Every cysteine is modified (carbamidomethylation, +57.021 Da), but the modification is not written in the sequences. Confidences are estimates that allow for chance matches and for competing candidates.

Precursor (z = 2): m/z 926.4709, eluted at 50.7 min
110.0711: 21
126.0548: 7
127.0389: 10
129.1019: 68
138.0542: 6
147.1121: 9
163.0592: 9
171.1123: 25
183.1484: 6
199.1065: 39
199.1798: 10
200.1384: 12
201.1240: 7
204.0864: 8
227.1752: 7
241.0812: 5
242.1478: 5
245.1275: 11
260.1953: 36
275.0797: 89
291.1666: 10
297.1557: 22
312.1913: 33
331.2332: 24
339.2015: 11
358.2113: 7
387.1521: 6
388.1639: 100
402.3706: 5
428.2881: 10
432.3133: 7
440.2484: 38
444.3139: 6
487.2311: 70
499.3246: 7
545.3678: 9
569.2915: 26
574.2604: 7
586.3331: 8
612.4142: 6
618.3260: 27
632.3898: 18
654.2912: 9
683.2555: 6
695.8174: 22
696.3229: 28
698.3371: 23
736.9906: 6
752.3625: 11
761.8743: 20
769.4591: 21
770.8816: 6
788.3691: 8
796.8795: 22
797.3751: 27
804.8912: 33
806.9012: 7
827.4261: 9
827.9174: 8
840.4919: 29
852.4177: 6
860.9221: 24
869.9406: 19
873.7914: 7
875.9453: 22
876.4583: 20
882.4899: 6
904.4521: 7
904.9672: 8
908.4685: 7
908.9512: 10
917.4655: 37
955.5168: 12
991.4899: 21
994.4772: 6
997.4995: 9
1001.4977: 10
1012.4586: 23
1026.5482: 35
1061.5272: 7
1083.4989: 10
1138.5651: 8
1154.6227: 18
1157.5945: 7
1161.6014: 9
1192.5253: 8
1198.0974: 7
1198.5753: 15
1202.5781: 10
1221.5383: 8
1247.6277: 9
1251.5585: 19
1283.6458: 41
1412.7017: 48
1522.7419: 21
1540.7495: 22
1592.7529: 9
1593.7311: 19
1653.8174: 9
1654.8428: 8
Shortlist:
1) TPIQEEQADAHSTLAKI: 0.99
PTMs: none
Elemental formula: C79H130N22O29
Calculated mass: 1850.9374 Da
Precursor error: -5.5 ppm
Matched intensity: 50%
Bonds covered: 16 of 16
Organism: Homo sapiens
Observed mass: 1850.927 Da
Order not shown by the fragments: none
Peak assignments: y(2) at 260.1953; y(3) at 331.2332; y(4) at 444.3139; y(5) at 545.3678; y(6) at 632.3898; y(7) at 769.4591; y(8) at 840.4919; y(9) at 955.5168; y(10) at 1026.5482; y(11) at 1154.6227; y(12) at 1283.6458; y(13) at 1412.7017; y(14) at 1540.7495; y(14)++ at 770.8816; y(15) at 1653.8174; y(15)++ at 827.4261; y(16)++ at 875.9453; b(2) at 199.1065; b(3) at 312.1913; b(4) at 440.2484; b(5) at 569.2915; b(6) at 698.3371; b(9) at 1012.4586; b(10) at 1083.4989; b(12)++ at 654.2912; b(15) at 1592.7529; b(15)++ at 796.8795; b(16)++ at 860.9221; y(14)-H2O at 1522.7419; y(14)-H2O++ at 761.8743; b(13)-H2O++ at 695.8174; b(14)-H2O++ at 752.3625; b(15)-NH3++ at 788.3691; b(16)-NH3++ at 852.4177; a(2) at 171.1123; parent-H2O++ at 917.4655; int AK at 200.1384; int IQ at 242.1478; int PIQ at 339.2015; int QEE at 387.1521; imm H at 110.0711; b(13)-H2O++ isotope at 696.3229; b(15)++ isotope at 797.3751

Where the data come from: The sample analysed here came from Homo sapiens. Experimental condition: extract: whole proteome; method: triplex SILAC (light/medium/heavy), basic reversed-phase fractionation, Q Exactive; silac mix: light lenalidomide 1 uM, medium lenalidomide 10 uM, heavy DMSO; fraction: 15. Precursors were fragmented using HCD.